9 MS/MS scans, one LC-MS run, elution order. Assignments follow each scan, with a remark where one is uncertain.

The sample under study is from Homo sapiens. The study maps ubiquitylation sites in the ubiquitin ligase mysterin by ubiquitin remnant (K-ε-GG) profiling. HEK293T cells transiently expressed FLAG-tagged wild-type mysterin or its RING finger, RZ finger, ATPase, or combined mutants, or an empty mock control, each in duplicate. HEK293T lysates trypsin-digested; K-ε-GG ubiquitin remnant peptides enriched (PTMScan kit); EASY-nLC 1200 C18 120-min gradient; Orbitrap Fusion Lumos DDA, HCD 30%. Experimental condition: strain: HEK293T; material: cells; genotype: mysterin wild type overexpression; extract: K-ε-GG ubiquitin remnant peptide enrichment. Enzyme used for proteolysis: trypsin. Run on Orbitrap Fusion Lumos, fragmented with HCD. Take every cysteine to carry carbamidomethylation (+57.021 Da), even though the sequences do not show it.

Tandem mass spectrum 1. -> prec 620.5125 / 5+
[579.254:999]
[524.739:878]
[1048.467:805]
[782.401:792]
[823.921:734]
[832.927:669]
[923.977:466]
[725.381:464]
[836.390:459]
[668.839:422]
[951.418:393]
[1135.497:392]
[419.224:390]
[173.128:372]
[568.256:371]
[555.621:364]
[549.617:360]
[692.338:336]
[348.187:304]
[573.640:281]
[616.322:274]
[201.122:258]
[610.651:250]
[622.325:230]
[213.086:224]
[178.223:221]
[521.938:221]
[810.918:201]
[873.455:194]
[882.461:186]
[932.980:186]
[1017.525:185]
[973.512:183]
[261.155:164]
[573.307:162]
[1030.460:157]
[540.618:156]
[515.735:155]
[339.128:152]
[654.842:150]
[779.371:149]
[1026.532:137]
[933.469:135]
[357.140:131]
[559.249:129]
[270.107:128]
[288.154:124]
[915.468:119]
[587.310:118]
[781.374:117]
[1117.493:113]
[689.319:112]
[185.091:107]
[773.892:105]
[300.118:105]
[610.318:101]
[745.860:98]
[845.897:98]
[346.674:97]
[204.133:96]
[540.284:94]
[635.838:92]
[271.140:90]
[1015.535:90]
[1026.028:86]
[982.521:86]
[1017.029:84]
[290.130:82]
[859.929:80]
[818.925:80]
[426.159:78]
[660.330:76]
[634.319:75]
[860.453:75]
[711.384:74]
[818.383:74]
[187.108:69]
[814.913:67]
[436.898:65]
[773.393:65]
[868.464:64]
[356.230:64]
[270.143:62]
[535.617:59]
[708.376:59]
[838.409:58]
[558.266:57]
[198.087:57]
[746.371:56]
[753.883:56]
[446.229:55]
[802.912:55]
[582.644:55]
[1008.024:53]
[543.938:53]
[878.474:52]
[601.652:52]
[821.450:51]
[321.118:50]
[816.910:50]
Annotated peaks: 204.133 (y2 +GK); 261.155 (y3 +G); 348.187 (y4 +S); 419.224 (y5 +A); 579.254 (y6 +C); 290.130 (y6^2); 692.338 (y7 +L); 346.674 (y7^2); 779.371 (y8 +S); 836.390 (y9 +G); 951.418 (y10 +D); 1048.467 (y11 +P); 524.739 (y11^2); 1135.497 (y12 +S); 568.256 (y12^2); 356.230 (b2 +LK(gg)); 708.376 (b5 +TNH); 878.474 (b7 +IG); 1015.535 (b8 +H); 587.310 (b10^2 +TG); 668.839 (b11^2 +Y); 446.229 (b11^3); 725.381 (b12^2 +L); 782.401 (b13^2 +N); 521.938 (b13^3); 832.927 (b14^2 +T); 555.621 (b14^3); 882.461 (b15^2 +V); 932.980 (b16^2 +T); 622.325 (b16^3); 982.521 (b17^2 +V); 1026.028 (b18^2 +S); 187.108 (y2-17); 818.383 (y9-18); 1030.460 (y11-18); 515.735 (y11-18^2); 1117.493 (y12-18); 559.249 (y12-18^2); 660.330 (b11-17^2); 773.393 (b13-18^2); 773.892 (b13-17^2); 823.921 (b14-18^2); 873.455 (b15-18^2); 923.977 (b16-18^2); 973.512 (b17-18^2); 1017.029 (b18-18^2); 1017.525 (b18-17^2); 173.128 (int(TV-28)); 185.091 (int(SP)); 201.122 (int(TV)); 213.086 (int(PD)); 270.107 (int(PDG)); 270.143 (int(TVS-18)); 288.154 (int(TVS)); 300.118 (int(SPD)); 357.140 (int(SPDG)); 1026.532 (b18^2 iso1)
Candidate: LK(gg)TNHIGHTGYLNTVTVSPDGSLCASGGK - 99%
Bond coverage: 22 of 28
From protein: Small ribosomal subunit protein RACK1 (RACK1, P63244)
Protein positions: 184-212
Stretches of unproven order: L1-K2, T3-H5, I6-G7, T9-G10, G28-K29

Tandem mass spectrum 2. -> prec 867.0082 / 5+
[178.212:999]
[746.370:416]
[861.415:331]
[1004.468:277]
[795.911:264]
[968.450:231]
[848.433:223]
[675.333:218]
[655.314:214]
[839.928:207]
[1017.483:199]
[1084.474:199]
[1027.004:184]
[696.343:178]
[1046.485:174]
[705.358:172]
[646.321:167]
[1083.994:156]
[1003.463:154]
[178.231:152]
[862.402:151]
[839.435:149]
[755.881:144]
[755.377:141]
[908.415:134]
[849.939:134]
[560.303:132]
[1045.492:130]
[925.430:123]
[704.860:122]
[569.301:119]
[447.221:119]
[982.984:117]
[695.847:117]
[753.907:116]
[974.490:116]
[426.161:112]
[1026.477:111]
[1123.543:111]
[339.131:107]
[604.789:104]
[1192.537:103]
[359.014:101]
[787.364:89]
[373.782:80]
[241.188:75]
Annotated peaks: 447.221 (y4); 560.303 (y5 +L); 675.333 (y6 +D); 861.415 (y7 +W); 974.490 (y8 +L); 968.450 (y17^2); 1083.994 (y19^2 +CA); 908.415 (y25^3); 604.789 (b11^2); 655.314 (b12^2 +T); 704.860 (b13^2 +V); 755.377 (b14^2 +T); 848.433 (b16^2 +VS); 982.984 (b19^2 +PDG); 1026.477 (b20^2 +S); 1004.468 (b29^3); 646.321 (b12-18^2); 695.847 (b13-18^2); 696.343 (b13-17^2); 746.370 (b14-18^2); 795.911 (b15-18^2); 839.435 (b16-18^2); 839.928 (b16-17^2); 1017.483 (b20-18^2); 705.358 (b13^2 iso1); 755.881 (b14^2 iso1)
Candidate: TNHIGHTGYLNTVTVSPDGSLCASGGK(gg)DGQAM(ox)LWDLNEGK - 90%
Bond coverage: 16 of 39
From protein: Small ribosomal subunit protein RACK1 (RACK1, P63244)
Protein positions: 186-225
Stretches of unproven order: T1-N11, P17-G19, C22-A23, S24-G29, Q30-M32, N37-K40

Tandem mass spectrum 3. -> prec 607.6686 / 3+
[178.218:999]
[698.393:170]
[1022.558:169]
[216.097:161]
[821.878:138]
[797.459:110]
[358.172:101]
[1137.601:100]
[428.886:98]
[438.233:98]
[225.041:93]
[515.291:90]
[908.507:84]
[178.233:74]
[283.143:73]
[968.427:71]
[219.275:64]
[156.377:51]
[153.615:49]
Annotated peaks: 438.233 (y4); 698.393 (y6 +LF); 797.459 (y7 +V); 1022.558 (y9 +PQ); 1137.601 (y10 +D); 216.097 (b2 +SQ)
Candidate: SQLLK(gg)DPQVLFAGYK - 90%
Bond coverage: 6 of 14
Stretches of unproven order: S1-Q2, L3-K5, P7-Q8, L10-F11, A12-K15

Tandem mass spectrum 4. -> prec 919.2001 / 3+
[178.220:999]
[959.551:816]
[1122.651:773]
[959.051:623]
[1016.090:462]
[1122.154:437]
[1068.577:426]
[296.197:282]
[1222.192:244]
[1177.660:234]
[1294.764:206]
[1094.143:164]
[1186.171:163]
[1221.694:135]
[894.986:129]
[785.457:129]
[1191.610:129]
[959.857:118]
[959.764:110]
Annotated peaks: 1068.577 (y8); 1294.764 (y10 +LL); 959.051 (y16^2); 1122.154 (y20^2); 1186.171 (y21^2 +Q); 1221.694 (y22^2 +A); 1177.660 (y21-17^2); 296.197 (b3-18); 959.551 (y16^2 iso1); 1122.651 (y20^2 iso1); 1222.192 (y22^2 iso1)
Candidate: VTIAQGGVLPNIQAVLLPKK(gg)TESHK - 45% / VTIAQGGVLPNIQAVLLPK(gg)KTESHK - 40% / something unlisted - 15%
The peaks do not settle the modification site.

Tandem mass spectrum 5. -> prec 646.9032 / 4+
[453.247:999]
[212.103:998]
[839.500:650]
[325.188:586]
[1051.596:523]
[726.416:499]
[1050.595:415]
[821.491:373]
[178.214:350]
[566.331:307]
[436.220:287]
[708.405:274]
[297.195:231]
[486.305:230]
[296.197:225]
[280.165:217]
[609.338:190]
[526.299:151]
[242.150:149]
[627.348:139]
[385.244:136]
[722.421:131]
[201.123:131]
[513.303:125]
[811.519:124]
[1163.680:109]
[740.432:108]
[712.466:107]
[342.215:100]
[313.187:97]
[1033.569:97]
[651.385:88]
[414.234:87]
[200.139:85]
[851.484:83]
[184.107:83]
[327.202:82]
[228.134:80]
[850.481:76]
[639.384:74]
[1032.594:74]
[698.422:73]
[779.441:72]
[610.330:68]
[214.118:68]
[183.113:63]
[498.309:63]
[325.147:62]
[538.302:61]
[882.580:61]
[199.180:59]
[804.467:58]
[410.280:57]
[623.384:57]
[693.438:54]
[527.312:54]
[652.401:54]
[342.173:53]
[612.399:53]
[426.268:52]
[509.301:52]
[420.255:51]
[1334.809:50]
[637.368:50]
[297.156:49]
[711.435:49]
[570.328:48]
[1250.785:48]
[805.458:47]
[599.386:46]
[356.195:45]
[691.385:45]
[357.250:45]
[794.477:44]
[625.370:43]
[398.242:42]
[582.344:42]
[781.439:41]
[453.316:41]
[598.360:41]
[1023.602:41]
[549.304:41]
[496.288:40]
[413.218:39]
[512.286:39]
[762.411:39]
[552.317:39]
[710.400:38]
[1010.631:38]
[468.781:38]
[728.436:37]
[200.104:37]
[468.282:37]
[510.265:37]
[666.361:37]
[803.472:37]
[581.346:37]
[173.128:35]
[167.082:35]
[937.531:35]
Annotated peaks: 486.305 (y3 +PKK(gg)); 599.386 (y4 +L); 712.466 (y5 +L); 882.580 (y7 +AV); 1010.631 (y8 +Q); 1334.809 (y11 +PNI); 612.399 (b6); 1250.785 (b13); 199.180 (a2)
Candidate: LLGKVTIAQGGVLPNIQAVLLPKK(gg) - 90%
Bond coverage: 7 of 23
Stretches of unproven order: L1-T6, I7-L13, P14-I16, A18-V19, P22-K24

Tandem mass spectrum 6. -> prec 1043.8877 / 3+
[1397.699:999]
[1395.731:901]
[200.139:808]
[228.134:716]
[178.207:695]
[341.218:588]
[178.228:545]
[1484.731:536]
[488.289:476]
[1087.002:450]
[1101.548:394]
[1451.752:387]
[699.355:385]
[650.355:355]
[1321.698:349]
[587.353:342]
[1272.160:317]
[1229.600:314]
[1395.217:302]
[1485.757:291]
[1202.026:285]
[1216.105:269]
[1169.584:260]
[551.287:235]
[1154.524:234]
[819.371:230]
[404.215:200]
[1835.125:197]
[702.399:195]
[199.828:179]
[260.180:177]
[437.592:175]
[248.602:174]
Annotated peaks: 404.215 (y4); 551.287 (y5 +F); 650.355 (y6 +V); 1229.600 (y11); 1397.699 (y13 +PA); 699.355 (y13^2); 1484.731 (y14 +S); 1272.160 (y22^2); 1321.698 (y23^2 +V); 1395.217 (y24^2 +F); 1451.752 (y25^2 +L); 228.134 (b2 +NI); 341.218 (b3 +L); 488.289 (b4 +F); 587.353 (b5 +V); 702.399 (b12^2); 200.139 (a2); 1395.731 (y24^2 iso1)
Candidate: NILFVITKPDVYK(gg)SPASDTYIVFGEAK - 85% / NILFVITK(gg)PDVYKSPASDTYIVFGEAK - 5%
The peaks do not settle the modification site.
Bond coverage: 11 of 26
From protein: Nascent polypeptide-associated complex subunit alpha (NACA, Q13765)
Protein positions: 101-127
Stretches of unproven order: N1-I2, I6-Y12, P15-A16, S17-I21, G24-K27

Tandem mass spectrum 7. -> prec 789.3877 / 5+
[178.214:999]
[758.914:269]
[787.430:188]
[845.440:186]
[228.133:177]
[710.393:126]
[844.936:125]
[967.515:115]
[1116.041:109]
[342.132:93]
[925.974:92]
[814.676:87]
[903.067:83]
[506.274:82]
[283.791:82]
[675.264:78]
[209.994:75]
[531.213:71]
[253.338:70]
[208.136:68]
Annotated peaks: 967.515 (y9); 710.393 (y13^2); 758.914 (y14^2 +P); 506.274 (y14^3); 787.430 (y15^2 +G); 844.936 (y16^2 +D); 228.133 (b2 +LN); 845.440 (y16^2 iso1)
Candidate: LNVWDLSK(gg)IGEEQSPEDAEDGPPELLFIHGGHTAK - 60% / something unlisted - 40%

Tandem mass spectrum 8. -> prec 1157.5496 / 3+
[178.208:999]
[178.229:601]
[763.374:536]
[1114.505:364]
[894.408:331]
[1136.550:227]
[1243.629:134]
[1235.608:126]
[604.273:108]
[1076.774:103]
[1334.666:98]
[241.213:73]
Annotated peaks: 763.374 (y7); 894.408 (y8 +M); 1136.550 (y9 +K(gg)); 1235.608 (y10 +V); 1334.666 (y11 +V); 1114.505 (y18^2); 604.273 (b5); 1243.629 (b11)
Candidate: LM(ox)DLDVEQLGIPEQEYSCVVK(gg)MPSGEFAR - 90%
Bond coverage: 7 of 28
From protein: Proliferating cell nuclear antigen (PCNA, P12004)
Protein positions: 118-146
Stretches of unproven order: L1-D5, V6-I11, P12-C18, P23-R29

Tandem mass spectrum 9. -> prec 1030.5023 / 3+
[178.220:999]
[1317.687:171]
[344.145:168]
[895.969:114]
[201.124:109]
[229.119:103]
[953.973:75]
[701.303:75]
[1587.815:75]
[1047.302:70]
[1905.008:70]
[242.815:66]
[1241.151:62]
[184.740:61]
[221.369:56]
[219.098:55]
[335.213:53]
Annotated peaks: 1317.687 (y10); 229.119 (b2 +DI); 344.145 (b3 +D); 701.303 (b6 +IED); 201.124 (a2)
Candidate: DIDIEDLEELDPDFIMAK(gg)QVEQLEK - 55% / something unlisted - 45%